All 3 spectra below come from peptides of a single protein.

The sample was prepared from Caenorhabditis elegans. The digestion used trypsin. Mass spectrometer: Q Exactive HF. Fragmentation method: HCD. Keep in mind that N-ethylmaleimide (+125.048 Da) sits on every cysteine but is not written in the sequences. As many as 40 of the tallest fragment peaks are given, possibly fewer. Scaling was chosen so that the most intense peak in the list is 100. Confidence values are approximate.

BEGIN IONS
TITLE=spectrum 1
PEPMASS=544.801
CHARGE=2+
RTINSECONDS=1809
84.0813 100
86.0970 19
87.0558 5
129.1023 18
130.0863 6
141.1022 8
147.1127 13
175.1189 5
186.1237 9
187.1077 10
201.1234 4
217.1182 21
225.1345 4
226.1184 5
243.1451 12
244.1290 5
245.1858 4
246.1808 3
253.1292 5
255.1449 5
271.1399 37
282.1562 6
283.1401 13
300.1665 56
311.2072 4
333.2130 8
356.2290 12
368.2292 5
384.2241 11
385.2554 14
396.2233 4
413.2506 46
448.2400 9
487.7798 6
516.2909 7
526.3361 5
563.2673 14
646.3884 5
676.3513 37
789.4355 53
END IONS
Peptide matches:
- NGKILDDSVK (99%)
Fragment ions: 84.0813 (immonium K-NH3), 300.1665 (b3), 789.4355 (y7), 413.2506 (b4), 676.3513 (y6), 86.0970 (immonium L/I), 129.1023 (y1-H2O), 385.2554 (a4), 563.2673 (y5), 283.1401 (b3-NH3), 147.1127 (y1), 187.1077 (internal-SV), 186.1237 (internal-GK), 448.2400 (y4), 333.2130 (y3), 282.1562 (b3-H2O), 130.0863 (y1-NH3), 487.7798 (y9^2+), 87.0558 (a1), 526.3361 (b5), 396.2233 (b4-NH3), 246.1808 (y2)

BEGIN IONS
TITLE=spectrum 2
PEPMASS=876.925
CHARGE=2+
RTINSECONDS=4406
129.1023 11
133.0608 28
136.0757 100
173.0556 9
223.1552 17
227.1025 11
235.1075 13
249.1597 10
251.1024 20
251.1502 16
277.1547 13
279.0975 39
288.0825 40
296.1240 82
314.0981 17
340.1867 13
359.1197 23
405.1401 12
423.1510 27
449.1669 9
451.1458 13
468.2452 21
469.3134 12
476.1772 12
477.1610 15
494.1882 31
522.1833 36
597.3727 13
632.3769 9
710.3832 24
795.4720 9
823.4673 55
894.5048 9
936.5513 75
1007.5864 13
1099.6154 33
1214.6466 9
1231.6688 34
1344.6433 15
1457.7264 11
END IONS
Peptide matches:
- GDDYAPELQK(+114.04)LIYN (99%)
Fragment ions: 136.0757 (immonium Y), 296.1240 (y2), 823.4673 (internal-PELQK(+114.04)L), 288.0825 (b3), 279.0975 (y2-NH3), 522.1833 (b5), 1231.6688 (y9), 494.1882 (a5), 133.0608 (y1), 423.1510 (a4), 710.3832 (internal-PELQK(+114.04)), 468.2452 (internal-PELQ), 1344.6433 (b11), 597.3727 (internal-LQK(+114.04)L), 451.1458 (b4), 340.1867 (internal-PEL), 235.1075 (internal-YA), 277.1547 (internal-IY), 469.3134 (internal-K(+114.04)LI), 227.1025 (internal-PE), 1457.7264 (b12), 249.1597 (internal-IY-CO), 173.0556 (b2), 632.3769 (internal-K(+114.04)LIY), 1214.6466 (y9-NH3)

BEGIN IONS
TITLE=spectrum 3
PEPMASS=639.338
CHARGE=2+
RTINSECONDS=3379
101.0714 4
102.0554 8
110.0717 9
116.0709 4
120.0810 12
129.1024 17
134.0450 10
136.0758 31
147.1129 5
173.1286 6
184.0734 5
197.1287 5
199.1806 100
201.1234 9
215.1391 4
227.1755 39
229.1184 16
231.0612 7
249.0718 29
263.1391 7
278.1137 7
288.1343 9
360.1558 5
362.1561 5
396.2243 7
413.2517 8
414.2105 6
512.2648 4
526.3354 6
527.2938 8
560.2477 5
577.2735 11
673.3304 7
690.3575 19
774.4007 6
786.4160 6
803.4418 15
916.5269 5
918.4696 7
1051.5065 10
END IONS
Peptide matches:
- LIYNGK(+114.04)ILDD (99%)
Fragment ions: 199.1806 (a2), 227.1755 (b2), 136.0758 (immonium Y), 249.0718 (y2), 229.1184 (internal-LD), 803.4418 (b6), 577.2735 (internal-YNGK(+114.04)), 134.0450 (y1), 1051.5065 (y8), 201.1234 (internal-LD-CO), 413.2517 (internal-GK(+114.04)I), 527.2938 (internal-NGK(+114.04)I), 231.0612 (y2-H2O), 278.1137 (internal-YN), 526.3354 (internal-GK(+114.04)IL), 414.2105 (internal-NGK(+114.04)), 786.4160 (b6-NH3), 774.4007 (y6), 916.5269 (b7), 362.1561 (y3)

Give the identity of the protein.
UV excision repair protein RAD23 (rad-23, Q23451).

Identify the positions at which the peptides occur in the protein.
GDDYAPELQKLIYN (37-50), LIYNGKILDD (47-56), NGKILDDSVK (50-59).

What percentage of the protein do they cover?
Coverage 7% (23/323 residues).